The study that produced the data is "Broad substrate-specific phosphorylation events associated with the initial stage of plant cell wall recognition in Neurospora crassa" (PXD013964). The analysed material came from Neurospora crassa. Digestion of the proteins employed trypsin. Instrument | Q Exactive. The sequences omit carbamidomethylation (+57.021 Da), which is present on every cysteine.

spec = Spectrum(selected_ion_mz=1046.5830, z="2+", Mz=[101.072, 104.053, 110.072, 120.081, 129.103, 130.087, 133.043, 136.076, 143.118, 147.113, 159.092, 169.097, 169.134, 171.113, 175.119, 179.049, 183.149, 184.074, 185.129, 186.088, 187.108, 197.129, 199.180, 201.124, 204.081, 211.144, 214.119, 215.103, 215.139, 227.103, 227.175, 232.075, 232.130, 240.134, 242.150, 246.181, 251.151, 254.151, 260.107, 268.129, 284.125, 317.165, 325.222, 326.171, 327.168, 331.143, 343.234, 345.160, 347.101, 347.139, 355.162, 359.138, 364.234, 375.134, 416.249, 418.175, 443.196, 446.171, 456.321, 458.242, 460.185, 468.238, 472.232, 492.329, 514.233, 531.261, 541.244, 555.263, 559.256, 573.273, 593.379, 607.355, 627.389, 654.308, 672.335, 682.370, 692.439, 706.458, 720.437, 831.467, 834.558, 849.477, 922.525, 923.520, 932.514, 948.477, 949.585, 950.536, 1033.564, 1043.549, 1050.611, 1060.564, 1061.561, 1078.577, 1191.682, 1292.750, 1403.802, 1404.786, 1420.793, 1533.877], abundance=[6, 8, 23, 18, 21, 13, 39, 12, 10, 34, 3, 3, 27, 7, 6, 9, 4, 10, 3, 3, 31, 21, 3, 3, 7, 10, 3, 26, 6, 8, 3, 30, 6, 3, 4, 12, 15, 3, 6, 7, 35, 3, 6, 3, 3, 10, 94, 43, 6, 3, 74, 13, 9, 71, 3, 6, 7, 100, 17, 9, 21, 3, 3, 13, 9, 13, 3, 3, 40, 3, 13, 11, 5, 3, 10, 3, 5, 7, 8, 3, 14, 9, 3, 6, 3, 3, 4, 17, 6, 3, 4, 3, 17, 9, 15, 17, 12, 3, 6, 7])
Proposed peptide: DVCALLQTEIDKLHLPVK
Match probability: 99%
Also possible: -
PTMs: only the fixed ones
Elemental formula: C93H158N24O28S
Theoretical neutral mass: 2091.1398 Da
Backbone bonds with an ion: 14 of 17
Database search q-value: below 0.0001
Source protein: glucokinase (NCU00575, Q7SF75)
Location: 425-442
Protein's organism: Neurospora crassa
Observed mass: 2091.151 Da
Order not fixed by the main ion series: D1-V2, T8-I10
Peaks accounted for: 446.17: b4, 343.23: y3, 375.13: b3, 345.16: CAL internal, 559.26: b5, 133.04: immonium C(cam), 147.11: y1, 187.11: a2, 232.08: CA internal, 169.13: PV-CO internal, 215.10: b2, 110.07: immonium H, 197.13: PV internal, 129.10: y1-H2O, 456.32: y4, 1292.75: y11, 251.15: LH internal, 834.56: y7, 593.38: y5, 531.26: a5, 130.09: y1-NH3, 492.33: KLHL internal, 1403.80: y12-NH3, 246.18: y2, 672.34: b6, 211.14: LP internal, 331.14: VCA internal, 364.23: LHL internal, 458.24: CALL internal, 204.08: CA-CO internal, 706.46: y6, 418.18: a4, 260.11: VC internal, 101.07: immonium Q, 325.22: y3-H2O, 949.59: y8, 242.15: LQ internal, 183.15: LP-CO internal, 227.18: LL internal, 541.24: b5-H2O, 347.14: a3, 199.18: LL-CO internal, 185.13: AL internal